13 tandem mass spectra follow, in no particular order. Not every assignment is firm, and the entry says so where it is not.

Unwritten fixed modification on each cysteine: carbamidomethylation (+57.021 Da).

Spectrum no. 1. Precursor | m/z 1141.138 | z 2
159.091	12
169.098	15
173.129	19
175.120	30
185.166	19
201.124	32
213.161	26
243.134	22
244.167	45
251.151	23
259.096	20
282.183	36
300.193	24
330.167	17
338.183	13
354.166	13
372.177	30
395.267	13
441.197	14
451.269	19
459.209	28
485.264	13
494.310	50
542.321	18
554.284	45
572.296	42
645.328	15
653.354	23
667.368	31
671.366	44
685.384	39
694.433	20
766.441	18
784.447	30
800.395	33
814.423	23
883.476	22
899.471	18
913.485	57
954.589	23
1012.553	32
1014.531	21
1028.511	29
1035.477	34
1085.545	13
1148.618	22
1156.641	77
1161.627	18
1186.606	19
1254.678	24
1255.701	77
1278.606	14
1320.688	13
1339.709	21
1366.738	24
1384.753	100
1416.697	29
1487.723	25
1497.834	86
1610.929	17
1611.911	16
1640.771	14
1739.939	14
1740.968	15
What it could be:
* LVSLEELLEVSDFITVHLPK	very strong
Mods: none
Matched intensity: 56%
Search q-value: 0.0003
From protein: D-3-phosphoglycerate dehydrogenase (serA1, A0ABY3YXS1)
Species: Streptomyces rimosus
Observed mass: 2280.261 Da
Order not fixed by the main ion series: L1-V2, L4-E5, S11-D12, F13-I14, T15-V16, H17-L18, P19-K20
What each peak is: 173.129 (int. SL-CO); 185.166 (a2); 201.124 (int. SL); 213.161 (b2); 243.134 (int. LE); 244.167 (y2); 251.151 (int. HL); 282.183 (b3-H2O); 300.193 (b3); 330.167 (int. SLE); 338.183 (int. TVH); 354.166 (int. LEE-H2O); 372.177 (int. LEE); 395.267 (b4-H2O); 451.269 (int. ITVH); 459.209 (int. SLEE); 485.264 (int. LEEL); 494.310 (y4); 542.321 (b5); 653.354 (b6-H2O); 671.366 (b6); 694.433 (y6); 766.441 (b7-H2O); 784.447 (b7); 954.589 (y8); 1156.641 (y10); 1255.701 (y11); 1366.738 (y12-H2O); 1384.753 (y12); 1497.834 (y13); 1610.929 (y14)

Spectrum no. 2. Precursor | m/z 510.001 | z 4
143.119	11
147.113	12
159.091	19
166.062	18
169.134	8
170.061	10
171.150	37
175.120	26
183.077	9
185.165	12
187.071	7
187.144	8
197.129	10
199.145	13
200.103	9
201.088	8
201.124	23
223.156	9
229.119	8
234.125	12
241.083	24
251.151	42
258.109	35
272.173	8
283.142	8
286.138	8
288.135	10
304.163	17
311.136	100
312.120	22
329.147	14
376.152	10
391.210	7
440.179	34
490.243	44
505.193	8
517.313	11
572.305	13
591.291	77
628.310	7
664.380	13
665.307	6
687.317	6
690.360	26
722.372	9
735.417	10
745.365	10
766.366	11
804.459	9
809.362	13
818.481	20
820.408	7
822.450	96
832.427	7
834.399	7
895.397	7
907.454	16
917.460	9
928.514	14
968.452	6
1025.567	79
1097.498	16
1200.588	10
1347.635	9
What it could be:
* IHTTPGVHPYDEVTWER	strong
Mods: none
Matched intensity: 28%
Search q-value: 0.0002
From protein: Vitamin B12-dependent ribonucleotide reductase (nrdJ, A0ABY3YX39)
Species: Streptomyces rimosus
Observed mass: 2035.975 Da
Order not fixed by the main ion series: I1-H2, T3-P9, Y10-E12
What each peak is: 159.091 (immonium W); 175.120 (y1); 223.156 (a2); 251.151 (b2); 304.163 (y2); 376.152 (int. PYD); 391.210 (int. PGVH); 490.243 (y3); 505.193 (int. PYDE); 591.291 (y4); 690.360 (y5); 834.399 (y14-H2O 2+); 1097.498 (y8); 1200.588 (b11-H2O); 1347.635 (b12)

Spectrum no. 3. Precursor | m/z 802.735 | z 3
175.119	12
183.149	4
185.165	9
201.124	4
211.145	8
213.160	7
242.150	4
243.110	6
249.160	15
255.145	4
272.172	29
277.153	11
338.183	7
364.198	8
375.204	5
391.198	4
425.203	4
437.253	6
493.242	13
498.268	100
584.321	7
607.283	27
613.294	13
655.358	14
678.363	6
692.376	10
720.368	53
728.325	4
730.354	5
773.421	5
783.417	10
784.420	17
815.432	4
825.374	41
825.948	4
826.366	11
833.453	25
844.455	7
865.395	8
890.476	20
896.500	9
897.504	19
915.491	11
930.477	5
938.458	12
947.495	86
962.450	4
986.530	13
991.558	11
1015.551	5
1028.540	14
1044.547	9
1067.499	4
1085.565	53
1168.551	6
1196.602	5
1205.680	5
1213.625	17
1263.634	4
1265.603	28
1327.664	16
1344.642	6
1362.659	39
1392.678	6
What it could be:
* [+42.0106]-AIHENLLGGPPPTELPDDPEPR	very strong
Mods: acetylation on the N-terminus
Matched intensity: 61%
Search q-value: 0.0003
From protein: DUF3151 domain-containing protein (SRIMR7_20800, A0ABY3Z392)
Species: Streptomyces rimosus
Observed mass: 2405.183 Da
Order not fixed by the main ion series: A1-H3, P19-E20
What each peak is: 175.119 (y1); 183.149 (int. LP-CO); 211.145 (int. LP); 255.145 (y2-NH3); 272.172 (y2); 364.198 (b3); 425.203 (int. PPTE); 493.242 (b4); 498.268 (y4); 607.283 (b5); 613.294 (y5); 692.376 (a6); 720.368 (b6); 728.325 (y6); 730.354 (y13 2+); 825.374 (y7); 833.453 (b7); 890.476 (b8); 930.477 (b9-NH3); 938.458 (y8); 947.495 (b9); 1044.547 (b10); 1067.499 (y9); 1168.551 (y10); 1265.603 (y11); 1344.642 (y12-H2O); 1362.659 (y12)

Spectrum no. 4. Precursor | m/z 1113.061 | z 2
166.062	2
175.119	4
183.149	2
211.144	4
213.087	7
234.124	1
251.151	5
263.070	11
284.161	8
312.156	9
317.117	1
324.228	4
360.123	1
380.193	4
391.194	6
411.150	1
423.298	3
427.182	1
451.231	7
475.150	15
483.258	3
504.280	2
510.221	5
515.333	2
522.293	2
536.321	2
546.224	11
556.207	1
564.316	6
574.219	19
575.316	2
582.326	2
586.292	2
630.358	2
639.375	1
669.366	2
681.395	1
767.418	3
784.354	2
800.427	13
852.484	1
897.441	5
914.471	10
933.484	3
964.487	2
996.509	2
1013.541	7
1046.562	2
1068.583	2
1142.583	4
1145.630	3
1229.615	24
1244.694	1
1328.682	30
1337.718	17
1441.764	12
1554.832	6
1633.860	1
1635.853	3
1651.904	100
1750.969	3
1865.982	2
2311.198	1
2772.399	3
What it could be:
* M[+15.9949]DPDVPLIVSEVNPQAISER	very strong
Mods: oxidation on M1
Matched intensity: 76%
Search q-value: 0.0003
From protein: Aspartate-semialdehyde dehydrogenase (asd2, A0ABY3Z7M0)
Species: Streptomyces rimosus
Observed mass: 2224.107 Da
Order not fixed by the main ion series: M1-D2, P6-L7, P14-Q15, S18-E19
What each peak is: 175.119 (y1); 183.149 (int. PL-CO); 211.144 (int. PL); 213.087 (int. DP); 263.070 (b2); 312.156 (int. PDV); 324.228 (int. PLI); 360.123 (b3); 391.194 (y3); 411.150 (b4-CH4SO); 423.298 (int. VPLI); 427.182 (int. DPDV); 475.150 (b4); 504.280 (y4); 510.221 (b5-CH4SO); 522.293 (int. PDVPL); 546.224 (a5); 556.207 (b5-H2O); 574.219 (b5); 575.316 (y5); 639.375 (int. PLIVSE); 784.354 (b7); 800.427 (y7); 897.441 (b8); 914.471 (y8); 996.509 (b9); 1013.541 (y9); 1142.583 (y10); 1229.615 (y11); 1328.682 (y12); 1441.764 (y13); 1651.904 (y15); 1750.969 (y16)

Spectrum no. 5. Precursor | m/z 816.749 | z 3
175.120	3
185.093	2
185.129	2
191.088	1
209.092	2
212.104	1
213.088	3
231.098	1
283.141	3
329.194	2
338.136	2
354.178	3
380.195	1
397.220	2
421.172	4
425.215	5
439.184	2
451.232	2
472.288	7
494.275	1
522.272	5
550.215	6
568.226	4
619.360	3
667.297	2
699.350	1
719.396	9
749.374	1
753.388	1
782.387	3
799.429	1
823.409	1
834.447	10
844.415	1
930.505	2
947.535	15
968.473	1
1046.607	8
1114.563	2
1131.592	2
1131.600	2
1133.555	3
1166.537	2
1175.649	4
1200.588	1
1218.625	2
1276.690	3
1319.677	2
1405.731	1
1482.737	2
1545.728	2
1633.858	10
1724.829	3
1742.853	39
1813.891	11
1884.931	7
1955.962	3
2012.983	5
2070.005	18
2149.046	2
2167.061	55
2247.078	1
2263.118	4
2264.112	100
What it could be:
* IAPPGGAAAPYYTSPSLDFSRPGR	very strong
Mods: none
Matched intensity: 70%
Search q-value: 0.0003
From protein: DUF885 domain-containing protein (SRIMR7_37235, A0ABY3ZEA7)
Species: Streptomyces rimosus
Observed mass: 2447.225 Da
Order not fixed by the main ion series: I1-A2, P15-D18, F19-R21, P22-G23
What each peak is: 175.120 (y1); 185.093 (int. SP); 185.129 (b2); 212.104 (int. PGG); 283.141 (int. PGGA); 329.194 (y3); 354.178 (int. PGGAA); 380.195 (int. PPGGA); 425.215 (int. PGGAAA); 451.232 (int. PPGGAA); 719.396 (y6); 823.409 (y14 2+); 1114.563 (y10-NH3); 1131.592 (y10); 1218.625 (y11); 1319.677 (y12); 1482.737 (y13); 1724.829 (y15-H2O); 1742.853 (y15); 1813.891 (y16); 1884.931 (y17); 1955.962 (y18); 2012.983 (y19); 2070.005 (y20); 2149.046 (y21-H2O); 2167.061 (y21); 2247.078 (y22-NH3); 2264.112 (y22)

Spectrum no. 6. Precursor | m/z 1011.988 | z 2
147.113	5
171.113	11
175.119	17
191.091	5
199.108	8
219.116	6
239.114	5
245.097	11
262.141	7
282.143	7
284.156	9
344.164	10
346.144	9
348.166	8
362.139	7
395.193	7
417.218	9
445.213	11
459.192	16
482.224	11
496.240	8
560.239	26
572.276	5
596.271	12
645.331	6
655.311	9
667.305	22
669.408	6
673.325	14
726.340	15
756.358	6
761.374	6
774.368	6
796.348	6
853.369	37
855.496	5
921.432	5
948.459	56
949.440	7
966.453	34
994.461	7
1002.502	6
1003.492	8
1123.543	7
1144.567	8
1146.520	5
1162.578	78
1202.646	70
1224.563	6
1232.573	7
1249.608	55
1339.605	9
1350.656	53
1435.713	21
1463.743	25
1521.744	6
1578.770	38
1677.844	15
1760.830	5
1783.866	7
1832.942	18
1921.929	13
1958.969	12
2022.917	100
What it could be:
* TPM[+15.9949]VDLTSPVLGEANGYDK	very strong
Mods: oxidation on M3
Matched intensity: 58%
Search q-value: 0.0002
From protein: Oligopeptide-binding protein OppA (oppA2, A0ABY3YZP0)
Species: Streptomyces rimosus
Observed mass: 2021.961 Da
Order not fixed by the main ion series: P9-V10, G16-Y17
What each peak is: 147.113 (y1); 171.113 (a2); 199.108 (b2); 245.097 (int. PM[+15.9949]); 262.141 (y2); 282.143 (b3-CH4SO); 344.164 (int. PM[+15.9949]V); 346.144 (b3); 362.139 (int. M[+15.9949]VD); 417.218 (a4); 445.213 (b4); 459.192 (int. PM[+15.9949]VD); 482.224 (y4); 496.240 (b5-CH4SO); 560.239 (b5); 572.276 (int. PM[+15.9949]VDL); 596.271 (y5); 645.331 (a6); 655.311 (b6-H2O); 667.305 (y6); 673.325 (b6); 756.358 (b7-H2O); 774.368 (b7); 796.348 (y7); 853.369 (y8); 966.453 (y9); 1144.567 (y11-H2O); 1162.578 (y11); 1232.573 (y12-NH3); 1249.608 (y12); 1350.656 (y13); 1463.743 (y14); 1578.770 (y15); 1677.844 (y16); 1921.929 (y18)

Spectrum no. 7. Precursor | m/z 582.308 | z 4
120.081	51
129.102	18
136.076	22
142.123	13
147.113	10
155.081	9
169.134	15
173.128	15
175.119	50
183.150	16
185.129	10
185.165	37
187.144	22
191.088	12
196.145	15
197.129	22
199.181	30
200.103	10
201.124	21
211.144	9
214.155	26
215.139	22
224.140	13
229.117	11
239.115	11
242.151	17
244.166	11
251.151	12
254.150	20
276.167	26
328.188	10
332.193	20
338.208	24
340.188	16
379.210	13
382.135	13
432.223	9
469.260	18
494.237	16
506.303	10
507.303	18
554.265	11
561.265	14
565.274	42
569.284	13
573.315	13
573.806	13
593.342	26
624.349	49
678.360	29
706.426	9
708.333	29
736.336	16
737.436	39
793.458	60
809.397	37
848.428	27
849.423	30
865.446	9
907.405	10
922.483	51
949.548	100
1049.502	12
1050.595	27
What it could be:
* LAPWLAEPTLISADPGSHPEPK	weak
Observed mass: 2325.203 Da
What each peak is: 129.102 (y1-H2O); 147.113 (y1); 185.129 (b2); 244.166 (y2); 561.265 (y11 2+); 848.428 (y8)

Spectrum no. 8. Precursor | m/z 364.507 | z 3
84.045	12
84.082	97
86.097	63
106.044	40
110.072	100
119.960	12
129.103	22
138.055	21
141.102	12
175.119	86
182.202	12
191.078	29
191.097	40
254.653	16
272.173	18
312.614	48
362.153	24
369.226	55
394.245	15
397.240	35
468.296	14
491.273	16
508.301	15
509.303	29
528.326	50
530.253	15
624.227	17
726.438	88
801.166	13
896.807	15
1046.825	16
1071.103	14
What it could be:
* SHHM[+15.9949]DVPPR	very strong
Mods: oxidation on M4
Matched intensity: 34%
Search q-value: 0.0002
From protein: Nucleoid-associated protein Lsr2 (lsr3, A0ABY3Z489)
Species: Streptomyces rimosus
Observed mass: 1090.499 Da
Order not fixed by the main ion series: S1-H3, M4-D5
What each peak is: 110.072 (immonium H); 175.119 (y1); 272.173 (y2); 312.614 (b5 2+); 362.153 (b3); 369.226 (y3); 468.296 (y4); 624.227 (b5)

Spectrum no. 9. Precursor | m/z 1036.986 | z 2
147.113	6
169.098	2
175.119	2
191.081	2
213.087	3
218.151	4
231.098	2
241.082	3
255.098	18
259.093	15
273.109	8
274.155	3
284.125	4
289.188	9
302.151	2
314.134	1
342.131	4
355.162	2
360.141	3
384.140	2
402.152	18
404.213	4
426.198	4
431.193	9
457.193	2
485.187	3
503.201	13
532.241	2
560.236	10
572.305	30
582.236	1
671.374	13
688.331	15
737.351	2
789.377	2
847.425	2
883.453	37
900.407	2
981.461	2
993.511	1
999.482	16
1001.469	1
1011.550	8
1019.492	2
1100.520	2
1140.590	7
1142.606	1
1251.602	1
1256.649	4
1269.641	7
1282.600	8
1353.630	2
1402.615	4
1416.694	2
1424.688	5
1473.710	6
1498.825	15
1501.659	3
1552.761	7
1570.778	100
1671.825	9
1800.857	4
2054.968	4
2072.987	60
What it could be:
* [+42.0106]-TEETPGFEEKPDVPADAAK	very strong
Mods: acetylation on the N-terminus
Matched intensity: 73%
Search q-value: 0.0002
From protein: Protein GrpE (grpE, A0ABY3Z3N7)
Species: Streptomyces rimosus
Observed mass: 2071.957 Da
Order not fixed by the main ion series: T1-E2, P5-G6, P11-D12, P14-A15
What each peak is: 147.113 (y1); 169.098 (int. PA); 213.087 (int. PD); 218.151 (y2); 231.098 (int. ET); 241.082 (int. EE-H2O); 255.098 (b2-H2O); 259.093 (int. EE); 273.109 (b2); 284.125 (int. PAD); 289.188 (y3); 302.151 (int. PGF); 342.131 (int. EET-H2O); 355.162 (int. PADA); 360.141 (int. EET); 384.140 (b3-H2O); 402.152 (b3); 404.213 (y4); 426.198 (int. PADAA); 431.193 (int. PGFE); 457.193 (int. EETP); 485.187 (b4-H2O); 503.201 (b4); 560.236 (int. PGFEE); 572.305 (y6); 582.236 (b5-H2O); 671.374 (y7); 688.331 (int. PGFEEK); 883.453 (y9); 1011.550 (y10); 1140.590 (y11); 1269.641 (y12); 1402.615 (b12); 1416.694 (y13); 1501.659 (b13); 1552.761 (y15-H2O); 1570.778 (y15); 1671.825 (y16); 1800.857 (y17)

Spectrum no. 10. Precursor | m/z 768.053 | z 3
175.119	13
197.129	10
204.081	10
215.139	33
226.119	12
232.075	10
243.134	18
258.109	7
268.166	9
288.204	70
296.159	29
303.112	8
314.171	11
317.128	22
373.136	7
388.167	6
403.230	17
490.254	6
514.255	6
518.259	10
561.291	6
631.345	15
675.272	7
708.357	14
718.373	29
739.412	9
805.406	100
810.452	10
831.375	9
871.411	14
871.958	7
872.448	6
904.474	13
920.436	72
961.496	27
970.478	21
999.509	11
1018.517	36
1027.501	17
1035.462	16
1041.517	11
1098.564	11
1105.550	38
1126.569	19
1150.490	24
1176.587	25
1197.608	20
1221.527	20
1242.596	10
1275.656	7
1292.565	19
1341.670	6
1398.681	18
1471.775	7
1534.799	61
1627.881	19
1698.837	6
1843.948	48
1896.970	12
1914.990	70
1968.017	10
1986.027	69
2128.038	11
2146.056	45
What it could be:
* GVCAATDRPVVASGGVSSLDDLR	very strong
Mods: only the fixed ones
Matched intensity: 66%
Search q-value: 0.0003
From protein: Phosphoribosyl isomerase A (priA1, A0ABY3Z9H4)
Species: Streptomyces rimosus
Observed mass: 2301.137 Da
Order not fixed by the main ion series: G1-V2, P9-V10
What each peak is: 175.119 (y1); 197.129 (int. PV); 204.081 (int. CA-CO); 232.075 (int. CA); 288.204 (y2); 303.112 (int. CAA); 317.128 (b3); 388.167 (b4); 403.230 (y3); 514.255 (b10 2+); 518.259 (y4); 631.345 (y5); 675.272 (b7); 718.373 (y6); 805.406 (y7); 831.375 (b8); 871.958 (y17 2+); 904.474 (y8); 961.496 (y9); 999.509 (a10); 1018.517 (y10); 1027.501 (b10); 1105.550 (y11); 1126.569 (b11); 1176.587 (y12); 1197.608 (b12); 1275.656 (y13); 1341.670 (b14); 1398.681 (b15); 1471.775 (y15); 1627.881 (y16); 1843.948 (y18); 1896.970 (y19-H2O); 1914.990 (y19); 1968.017 (y20-H2O); 1986.027 (y20); 2128.038 (b22); 2146.056 (y21)

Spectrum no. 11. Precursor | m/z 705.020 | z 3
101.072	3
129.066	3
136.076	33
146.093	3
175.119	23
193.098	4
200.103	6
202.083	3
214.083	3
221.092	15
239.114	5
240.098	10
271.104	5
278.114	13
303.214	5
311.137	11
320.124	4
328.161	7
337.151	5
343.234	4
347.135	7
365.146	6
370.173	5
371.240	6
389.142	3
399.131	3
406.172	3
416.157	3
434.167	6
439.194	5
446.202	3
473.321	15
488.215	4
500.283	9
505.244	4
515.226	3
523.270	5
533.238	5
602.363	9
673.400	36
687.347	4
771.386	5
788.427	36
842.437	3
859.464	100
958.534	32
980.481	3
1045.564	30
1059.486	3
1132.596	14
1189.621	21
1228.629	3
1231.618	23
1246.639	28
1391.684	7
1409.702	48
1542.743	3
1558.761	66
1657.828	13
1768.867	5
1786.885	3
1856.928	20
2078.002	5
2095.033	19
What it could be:
* QQAQVPTEPHPERDEPVR	strong
Mods: none
Matched intensity: 26%
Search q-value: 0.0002
From protein: Cell division protein SepF (sepF2, A0ABY3Z9D7)
Species: Streptomyces rimosus
Observed mass: 2112.038 Da
Order not fixed by the main ion series: P6-E8, P9-D14, P16-V17
What each peak is: 101.072 (a1); 175.119 (y1); 239.114 (b2-H2O); 240.098 (b2-NH3); 311.137 (b3-NH3); 328.161 (b3); 371.240 (y3); 439.194 (b4-NH3); 500.283 (y4); 980.481 (y8-NH3); 1231.618 (y10); 1558.761 (y13); 1657.828 (y14); 1768.867 (y15-NH3); 1856.928 (y16)

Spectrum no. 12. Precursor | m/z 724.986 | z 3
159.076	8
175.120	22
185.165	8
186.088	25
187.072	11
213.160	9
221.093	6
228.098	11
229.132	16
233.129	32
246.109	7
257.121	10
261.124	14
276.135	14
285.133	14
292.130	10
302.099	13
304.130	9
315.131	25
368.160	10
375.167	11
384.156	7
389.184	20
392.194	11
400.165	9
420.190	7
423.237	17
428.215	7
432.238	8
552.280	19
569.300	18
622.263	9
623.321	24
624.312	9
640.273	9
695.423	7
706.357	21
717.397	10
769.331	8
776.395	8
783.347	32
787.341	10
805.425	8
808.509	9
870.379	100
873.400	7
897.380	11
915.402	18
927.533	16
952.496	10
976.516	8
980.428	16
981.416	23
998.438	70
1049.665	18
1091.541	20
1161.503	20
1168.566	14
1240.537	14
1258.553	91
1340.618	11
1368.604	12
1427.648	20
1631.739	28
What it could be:
* GAGAYGYFQPYQSCAEFTR	very strong
Mods: only the fixed ones
Matched intensity: 61%
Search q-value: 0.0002
From protein: Catalase (katE, A0ABY3ZCM1)
Species: Streptomyces rimosus
Observed mass: 2171.936 Da
Order not fixed by the main ion series: G1-G3, A4-Y5, G6-Y7, F17-T18
What each peak is: 175.120 (y1); 186.088 (b3); 221.093 (int. YG); 233.129 (int. PY-CO); 261.124 (int. PY); 276.135 (int. FQ); 292.130 (int. YQ); 368.160 (int. GYF); 384.156 (int. YGY); 389.184 (int. QPY); 392.194 (a5); 420.190 (b5); 423.237 (y3); 552.280 (y4); 622.263 (b7-H2O); 623.321 (y5); 640.273 (b7); 769.331 (b8-H2O); 783.347 (y6); 787.341 (b8); 870.379 (y7); 915.402 (b9); 980.428 (y8-H2O); 981.416 (y8-NH3); 998.438 (y8); 1161.503 (y9); 1240.537 (y10-H2O); 1258.553 (y10); 1368.604 (y11-H2O)

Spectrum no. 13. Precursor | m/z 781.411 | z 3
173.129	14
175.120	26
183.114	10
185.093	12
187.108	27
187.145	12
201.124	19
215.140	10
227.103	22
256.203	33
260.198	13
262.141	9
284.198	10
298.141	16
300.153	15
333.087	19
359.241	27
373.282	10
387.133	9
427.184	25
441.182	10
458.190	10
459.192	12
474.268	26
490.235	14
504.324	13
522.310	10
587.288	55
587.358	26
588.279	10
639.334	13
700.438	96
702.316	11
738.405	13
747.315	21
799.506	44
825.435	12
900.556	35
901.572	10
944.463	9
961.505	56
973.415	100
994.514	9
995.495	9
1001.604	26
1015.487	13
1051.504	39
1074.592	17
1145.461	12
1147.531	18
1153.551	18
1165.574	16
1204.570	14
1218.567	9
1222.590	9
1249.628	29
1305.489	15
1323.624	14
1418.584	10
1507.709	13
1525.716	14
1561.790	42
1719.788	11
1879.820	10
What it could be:
* ISAQLTHADDTSTTTVLLDALR	strong
Mods: none
Matched intensity: 30%
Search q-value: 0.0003
From protein: Arginine decarboxylase (speA, A0ABY3ZH06)
Species: Streptomyces rimosus
Observed mass: 2341.211 Da
Order not fixed by the main ion series: I1-S2, A3-T11, S12-T13, A20-L21
What each peak is: 173.129 (a2); 175.120 (y1); 183.114 (b2-H2O); 201.124 (b2); 359.241 (y3); 474.268 (y4); 587.358 (y5); 700.438 (y6); 799.506 (y7); 900.556 (y8); 1001.604 (y9); 1153.551 (b11); 1323.624 (b13-H2O); 1525.716 (b15-H2O)

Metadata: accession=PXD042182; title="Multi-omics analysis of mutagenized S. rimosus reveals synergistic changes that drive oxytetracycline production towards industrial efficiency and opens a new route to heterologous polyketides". The sample was prepared from Streptomyces rimosus subsp. rimosus. Multi-omics comparison of wild-type Streptomyces rimosus with a classical-mutagenesis oxytetracycline hyperproducer, and a derivative in which the oxytetracycline cluster was deleted, grown in mannitol minimal medium. Label-free proteomes were taken during the oxytetracycline production phase (24 h) in biological triplicates. The runs here are MaxQuant peak-list partitions that each contain spectra from all samples. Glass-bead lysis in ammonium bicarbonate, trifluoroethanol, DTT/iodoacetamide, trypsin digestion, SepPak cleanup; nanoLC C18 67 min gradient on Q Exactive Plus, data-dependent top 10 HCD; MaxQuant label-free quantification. Proteolysis: trypsin. Peaks come from MaxQuant's processed lists, in which most multiply charged fragments are given as 1+.